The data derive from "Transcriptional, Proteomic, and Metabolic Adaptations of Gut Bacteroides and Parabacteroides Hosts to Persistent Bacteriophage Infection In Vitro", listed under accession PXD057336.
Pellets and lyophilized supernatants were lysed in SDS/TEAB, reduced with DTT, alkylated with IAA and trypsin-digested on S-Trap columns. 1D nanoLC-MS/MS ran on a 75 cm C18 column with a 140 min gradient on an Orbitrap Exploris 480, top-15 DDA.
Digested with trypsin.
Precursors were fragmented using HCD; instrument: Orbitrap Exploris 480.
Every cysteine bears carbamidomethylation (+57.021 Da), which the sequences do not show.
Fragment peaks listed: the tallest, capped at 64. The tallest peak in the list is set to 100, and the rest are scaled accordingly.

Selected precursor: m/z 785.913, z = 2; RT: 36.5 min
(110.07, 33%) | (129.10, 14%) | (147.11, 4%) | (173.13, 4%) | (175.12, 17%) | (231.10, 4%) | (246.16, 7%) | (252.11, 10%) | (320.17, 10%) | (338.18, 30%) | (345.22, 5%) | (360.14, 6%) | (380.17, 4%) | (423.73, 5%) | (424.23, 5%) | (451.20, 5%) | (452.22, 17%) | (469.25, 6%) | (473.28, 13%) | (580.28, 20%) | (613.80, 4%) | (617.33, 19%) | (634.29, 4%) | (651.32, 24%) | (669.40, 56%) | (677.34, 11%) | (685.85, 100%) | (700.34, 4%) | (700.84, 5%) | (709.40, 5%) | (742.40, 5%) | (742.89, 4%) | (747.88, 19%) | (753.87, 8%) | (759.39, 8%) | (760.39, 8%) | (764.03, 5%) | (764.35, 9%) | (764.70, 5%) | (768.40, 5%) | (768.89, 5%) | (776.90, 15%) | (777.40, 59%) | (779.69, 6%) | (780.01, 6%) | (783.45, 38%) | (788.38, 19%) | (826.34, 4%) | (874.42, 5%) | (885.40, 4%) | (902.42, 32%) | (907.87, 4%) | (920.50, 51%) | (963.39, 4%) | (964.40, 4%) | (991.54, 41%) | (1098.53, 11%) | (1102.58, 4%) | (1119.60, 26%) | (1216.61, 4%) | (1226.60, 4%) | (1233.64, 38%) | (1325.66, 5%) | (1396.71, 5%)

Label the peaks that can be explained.
175.12 [y1+], 246.16 [y2+], 345.22 [y3+], 473.28 [y5+], 669.40 [y7+], 783.45 [y8+], 920.50 [y9+], 991.54 [y10+], 1119.60 [y11+], 1233.64 [y12+], 617.33 [y12++], 685.85 [y13++], 742.40 [y14++], 338.18 [b3+], 452.22 [b4+], 580.28 [b5+], 651.32 [b6+], 788.38 [b7+], 902.42 [b8+], 1226.60 [b12+], 613.80 [b12++], 1325.66 [b13+], 1396.71 [b14+], 1102.58 [y11-NH3+], 1216.61 [y12-NH3+], 677.34 [y13-NH3++], 320.17 [b3-H2O+], 634.29 [b6-NH3+], 885.40 [b8-NH3+], 173.13 [a2+], 424.23 [a4+], 760.39 [a7+], 874.42 [a8+], 776.90 [parent-H2O++], 777.40 [parent-NH3++], 252.11 [internal HN], 380.17 [internal HNQ], 451.20 [internal HNQA], 110.07 [imm(H)]

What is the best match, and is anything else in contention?
#1 SIHNQAHNPVGAVAR (0.99)

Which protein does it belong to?
TonB-dependent receptor (DWX27_13970, A0AAQ0LLX3, Bacteroides intestinalis), residues 440 to 454.

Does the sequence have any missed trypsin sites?
No missed cleavages.

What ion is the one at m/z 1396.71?
The ion at m/z 1396.71 is b14+, corresponding to the first 14 residues (SIHNQAHNPVGAVA), charge 1+.

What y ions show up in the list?
y1, y2, y3, y5, y7, y8, y9, y10, y11, y12, y13 and y14.